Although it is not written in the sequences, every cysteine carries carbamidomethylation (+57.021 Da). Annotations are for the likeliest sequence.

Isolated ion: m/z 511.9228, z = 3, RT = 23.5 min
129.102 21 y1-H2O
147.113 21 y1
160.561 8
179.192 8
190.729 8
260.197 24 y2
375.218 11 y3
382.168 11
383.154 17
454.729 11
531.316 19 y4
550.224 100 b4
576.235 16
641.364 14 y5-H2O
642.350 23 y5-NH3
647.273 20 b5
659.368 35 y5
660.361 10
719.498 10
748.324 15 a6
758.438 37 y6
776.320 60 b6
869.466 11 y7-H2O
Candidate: RYDDPEVQK[Formyl]DIK (fairly confident)
Modifications: formylation on K9
Molecular formula: C66H104N18O24
Calculated mass: 1532.7471 Da
Intensity explained: 81%
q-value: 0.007
Protein match: Stress-70 protein, mitochondrial (HSPA9, P38646)
Organism: Homo sapiens
Observed mass: 1532.747 Da

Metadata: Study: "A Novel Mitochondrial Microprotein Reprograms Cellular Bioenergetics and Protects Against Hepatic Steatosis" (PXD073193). Biological source: Homo sapiens. Recorded for this sample: extract: immunoprecipitate, in-gel tryptic digest. Proteins were proteolysed with trypsin. Instrument used: Orbitrap Exploris 480. Fragmentation used: HCD.